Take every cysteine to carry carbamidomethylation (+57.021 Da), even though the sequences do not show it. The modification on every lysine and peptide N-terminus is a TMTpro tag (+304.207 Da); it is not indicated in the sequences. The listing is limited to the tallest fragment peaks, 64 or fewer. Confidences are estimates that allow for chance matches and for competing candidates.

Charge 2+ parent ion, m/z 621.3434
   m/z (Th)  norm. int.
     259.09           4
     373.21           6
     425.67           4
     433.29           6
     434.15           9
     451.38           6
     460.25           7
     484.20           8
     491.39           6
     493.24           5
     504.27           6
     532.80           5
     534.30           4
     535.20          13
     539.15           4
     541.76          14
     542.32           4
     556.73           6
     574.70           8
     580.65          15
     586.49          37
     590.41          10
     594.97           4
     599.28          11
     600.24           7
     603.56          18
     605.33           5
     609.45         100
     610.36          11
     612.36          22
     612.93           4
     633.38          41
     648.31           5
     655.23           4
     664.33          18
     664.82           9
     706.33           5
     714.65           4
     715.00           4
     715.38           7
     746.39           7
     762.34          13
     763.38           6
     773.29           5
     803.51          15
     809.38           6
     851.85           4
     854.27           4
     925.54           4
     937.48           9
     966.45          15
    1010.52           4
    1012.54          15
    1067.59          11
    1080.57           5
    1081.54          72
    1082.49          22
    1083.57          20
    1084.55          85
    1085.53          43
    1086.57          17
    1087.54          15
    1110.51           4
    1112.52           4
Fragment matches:
  609.45 y5
  809.38 y7 +AE
  433.29 b2 +GA
  504.27 b3 +A
  633.38 b4 +E
  746.39 b5 +L
  803.51 b6 +G
  966.45 b7 +Y
  1067.59 b8 +T
  259.09 y2-NH3
  612.36 parent-H2O 2+
  610.36 y5 13C
Possible identities: {"GAAELGYTR": "99%"}
Mods: only the fixed ones
Precursor error: -1.1 ppm
Backbone bonds with an ion: 7 of 8
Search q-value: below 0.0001
Taxon: Streptomyces formicae

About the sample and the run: The sample is from Streptomyces formicae. Proteins were cut into peptides with trypsin. Instrument = Orbitrap Eclipse; fragmentation = CID. Fragments were measured at unit resolution, so match them within 0.5 m/z.